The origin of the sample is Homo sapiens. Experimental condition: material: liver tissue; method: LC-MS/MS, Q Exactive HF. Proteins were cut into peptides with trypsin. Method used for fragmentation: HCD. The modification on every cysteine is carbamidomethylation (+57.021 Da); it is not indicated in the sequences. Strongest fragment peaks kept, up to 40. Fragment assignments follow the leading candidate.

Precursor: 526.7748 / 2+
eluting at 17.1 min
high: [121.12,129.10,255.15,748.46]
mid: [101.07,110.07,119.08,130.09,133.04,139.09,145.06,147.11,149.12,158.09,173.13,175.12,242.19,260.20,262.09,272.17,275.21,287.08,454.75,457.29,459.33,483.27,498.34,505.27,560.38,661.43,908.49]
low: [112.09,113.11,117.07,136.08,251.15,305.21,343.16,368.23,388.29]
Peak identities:
129.10  y1-H2O+
748.46  y7+
147.11  y1+
133.04  imm. C(cam)
275.21  y2+
661.43  y6+
130.09  y1-NH3+
908.49  y8+
454.75  y8++
145.06  b1+
560.38  y5+
287.08  b2-H2O+
459.33  y4+
117.07  a1+
388.29  y3+
Best candidate: [Carbamyl]-TCSTTALKK (high)
Elemental formula: C42H77N13O16S; Calculated monoisotopic mass: 1051.5332 Da; Mass error: +1.8 ppm; Intensity explained: 46%; Source protein: Heterochromatin protein 1-binding protein 3 (HP1BP3, Q5SSJ5); Location: 358-366; Protein's organism: Homo sapiens; Measured neutral mass: 1051.535 Da; Stretches of unproven order: none